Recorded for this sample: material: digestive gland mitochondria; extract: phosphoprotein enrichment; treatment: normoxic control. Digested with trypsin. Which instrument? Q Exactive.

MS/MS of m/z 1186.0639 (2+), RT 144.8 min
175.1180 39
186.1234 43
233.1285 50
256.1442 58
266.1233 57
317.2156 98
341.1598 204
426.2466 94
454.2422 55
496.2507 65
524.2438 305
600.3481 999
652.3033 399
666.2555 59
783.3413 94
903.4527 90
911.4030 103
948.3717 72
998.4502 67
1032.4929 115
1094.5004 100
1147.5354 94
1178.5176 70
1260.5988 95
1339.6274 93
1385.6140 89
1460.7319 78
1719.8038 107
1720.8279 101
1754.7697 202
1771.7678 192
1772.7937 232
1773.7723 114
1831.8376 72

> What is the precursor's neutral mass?
Result 2370.113 Da; calc: (m/z − 1.00728) × 2.

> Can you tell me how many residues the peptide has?
Length: 21 residues.

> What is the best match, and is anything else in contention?
- DSIAHQMQSILDESTDPWGIK, firm

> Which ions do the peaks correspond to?
266.1233  int HQ
317.2156  y3
341.1598  int PWG
454.2422  int PWGI
496.2507  a5
524.2438  b5
600.3481  y5
652.3033  b6
783.3413  b7
903.4527  y8
911.4030  b8
1032.4929  y9
1094.5004  b10-17
1147.5354  y10
1260.5988  y11
1339.6274  b12
1460.7319  y13
1719.8038  y15
1754.7697  b16-17
1771.7678  b16

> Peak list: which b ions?
b5, b6, b7, b8, b12 and b16.

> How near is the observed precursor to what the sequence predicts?
Calc. m/z 1186.0654, error -1.2 ppm.